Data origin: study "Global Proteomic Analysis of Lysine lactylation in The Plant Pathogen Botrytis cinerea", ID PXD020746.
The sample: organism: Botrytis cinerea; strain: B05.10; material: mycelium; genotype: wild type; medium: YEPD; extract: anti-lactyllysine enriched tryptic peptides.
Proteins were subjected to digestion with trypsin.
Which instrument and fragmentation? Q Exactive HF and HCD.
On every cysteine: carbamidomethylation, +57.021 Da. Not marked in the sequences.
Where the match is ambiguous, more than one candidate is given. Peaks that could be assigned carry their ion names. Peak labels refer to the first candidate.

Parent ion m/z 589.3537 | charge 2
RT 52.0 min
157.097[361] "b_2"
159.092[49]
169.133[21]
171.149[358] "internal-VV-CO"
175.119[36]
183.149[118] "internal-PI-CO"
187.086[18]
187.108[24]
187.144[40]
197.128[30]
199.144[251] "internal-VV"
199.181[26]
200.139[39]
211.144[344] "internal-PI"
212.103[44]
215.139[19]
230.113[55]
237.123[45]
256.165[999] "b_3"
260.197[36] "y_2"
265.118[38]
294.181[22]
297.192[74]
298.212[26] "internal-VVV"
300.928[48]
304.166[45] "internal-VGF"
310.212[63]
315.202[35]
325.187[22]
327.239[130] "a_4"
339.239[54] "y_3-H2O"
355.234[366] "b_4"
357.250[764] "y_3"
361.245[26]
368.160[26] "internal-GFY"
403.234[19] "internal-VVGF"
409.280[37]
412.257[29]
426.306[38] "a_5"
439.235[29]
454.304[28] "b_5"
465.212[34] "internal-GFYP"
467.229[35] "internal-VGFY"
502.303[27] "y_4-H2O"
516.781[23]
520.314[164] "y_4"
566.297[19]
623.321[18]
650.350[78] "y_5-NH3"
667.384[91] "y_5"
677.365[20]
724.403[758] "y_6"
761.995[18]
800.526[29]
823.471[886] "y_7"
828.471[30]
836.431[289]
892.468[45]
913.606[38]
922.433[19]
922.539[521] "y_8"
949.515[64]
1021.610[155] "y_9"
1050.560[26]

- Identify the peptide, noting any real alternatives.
  GVVVVGFYPIK
Assignment confidence: almost certain

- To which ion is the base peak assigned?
  mz=256.165; ion=b_3; description=the first 3 residues (GVV), charge 1+

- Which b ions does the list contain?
  b2, b3, b4 and b5.

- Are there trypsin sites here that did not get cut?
  None present.

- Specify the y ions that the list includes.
  y2, y3, y4, y5, y6, y7, y8 and y9.